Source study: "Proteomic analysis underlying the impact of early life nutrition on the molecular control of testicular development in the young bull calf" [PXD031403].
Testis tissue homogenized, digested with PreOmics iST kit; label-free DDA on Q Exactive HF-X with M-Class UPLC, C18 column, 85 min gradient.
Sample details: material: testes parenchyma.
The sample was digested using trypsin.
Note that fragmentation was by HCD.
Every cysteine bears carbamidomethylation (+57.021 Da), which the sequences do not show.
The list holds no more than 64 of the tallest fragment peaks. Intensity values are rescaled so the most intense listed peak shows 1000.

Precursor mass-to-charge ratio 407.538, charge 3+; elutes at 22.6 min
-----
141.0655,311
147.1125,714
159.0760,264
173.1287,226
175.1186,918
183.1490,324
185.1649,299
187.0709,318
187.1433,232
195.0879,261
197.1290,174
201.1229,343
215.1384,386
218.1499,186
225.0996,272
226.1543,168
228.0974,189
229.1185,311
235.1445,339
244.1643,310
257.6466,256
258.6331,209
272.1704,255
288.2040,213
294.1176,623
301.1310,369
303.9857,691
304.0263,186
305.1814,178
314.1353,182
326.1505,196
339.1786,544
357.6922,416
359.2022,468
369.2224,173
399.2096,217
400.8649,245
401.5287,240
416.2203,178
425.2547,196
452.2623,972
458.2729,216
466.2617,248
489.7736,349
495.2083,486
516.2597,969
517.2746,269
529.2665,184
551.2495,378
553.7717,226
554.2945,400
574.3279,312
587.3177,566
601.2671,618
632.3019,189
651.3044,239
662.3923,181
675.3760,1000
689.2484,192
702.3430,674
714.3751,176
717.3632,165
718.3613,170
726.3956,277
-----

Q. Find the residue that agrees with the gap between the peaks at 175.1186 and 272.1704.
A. The separation is 97.0518, consistent with proline (P) at residue mass 97.0528.

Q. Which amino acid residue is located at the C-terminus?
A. That is arginine (R).

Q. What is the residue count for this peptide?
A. Residues: 10.

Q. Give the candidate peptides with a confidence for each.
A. YHGHPLPM(ox)PR, probability 0.99

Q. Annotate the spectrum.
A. {"y1+": 175.1186, "y4++": 258.6331, "y2+": 272.1704, "b2+": 301.1310, "prec-H2O+++": 401.5287, "y4-CH4SO+": 452.2623, "b4+": 495.2083, "y4+": 516.2597, "y9++": 529.2665, "y6-CH4SO+": 662.3923, "y6+": 726.3956}

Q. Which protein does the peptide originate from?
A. Lactoperoxidase (PXDN, A0A3Q1LMN6), residues 784 to 793.

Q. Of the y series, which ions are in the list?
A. y1, y2, y4, y6 and y9.

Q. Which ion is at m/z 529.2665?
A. That's y9++ at m/z 529.2665, in other words the last 9 residues (HGHPLPMPR), charge 2+.

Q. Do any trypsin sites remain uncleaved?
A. There are none.